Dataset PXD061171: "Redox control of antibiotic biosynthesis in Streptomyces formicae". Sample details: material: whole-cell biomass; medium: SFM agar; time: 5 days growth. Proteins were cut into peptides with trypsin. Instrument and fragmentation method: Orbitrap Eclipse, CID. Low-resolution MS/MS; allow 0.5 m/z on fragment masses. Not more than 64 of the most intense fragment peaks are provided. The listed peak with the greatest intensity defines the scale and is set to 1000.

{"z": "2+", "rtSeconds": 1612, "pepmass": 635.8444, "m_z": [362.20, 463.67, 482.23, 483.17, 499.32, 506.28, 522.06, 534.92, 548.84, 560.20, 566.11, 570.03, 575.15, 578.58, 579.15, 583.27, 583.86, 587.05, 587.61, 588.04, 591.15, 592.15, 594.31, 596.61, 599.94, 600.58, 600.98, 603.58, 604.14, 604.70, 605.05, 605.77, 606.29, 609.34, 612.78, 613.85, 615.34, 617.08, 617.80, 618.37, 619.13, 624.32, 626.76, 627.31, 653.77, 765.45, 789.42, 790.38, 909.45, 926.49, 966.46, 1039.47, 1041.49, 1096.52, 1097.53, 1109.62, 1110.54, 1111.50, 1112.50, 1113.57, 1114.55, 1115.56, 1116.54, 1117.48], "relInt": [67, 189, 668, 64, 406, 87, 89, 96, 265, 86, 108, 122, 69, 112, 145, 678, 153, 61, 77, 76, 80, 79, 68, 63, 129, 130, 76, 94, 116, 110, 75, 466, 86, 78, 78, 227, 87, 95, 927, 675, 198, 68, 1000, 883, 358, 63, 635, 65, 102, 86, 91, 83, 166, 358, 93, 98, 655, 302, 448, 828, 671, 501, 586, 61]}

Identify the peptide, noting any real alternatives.
#1 (tmtpro)-GGSGPEHAVR (prob. 99%)

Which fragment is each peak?
b1 362.20
y4 482.23
y4 M+1 483.17
b8(2+) 499.32
b3 506.28
b9(2+) 548.84
y5-17 594.31
precursor-18(2+) 626.76
y7 765.45
b6 789.42
b6 M+1 790.38
y9 909.45
b7 926.49
b9 1096.52
b9 M+1 1097.53

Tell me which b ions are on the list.
b1, b3, b6, b7, b8 and b9.

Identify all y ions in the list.
y4, y7 and y9.

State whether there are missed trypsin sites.
No site was missed.

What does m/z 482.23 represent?
Peak m/z 482.23 -> y4: the last 4 residues (HAVR), charge 1+.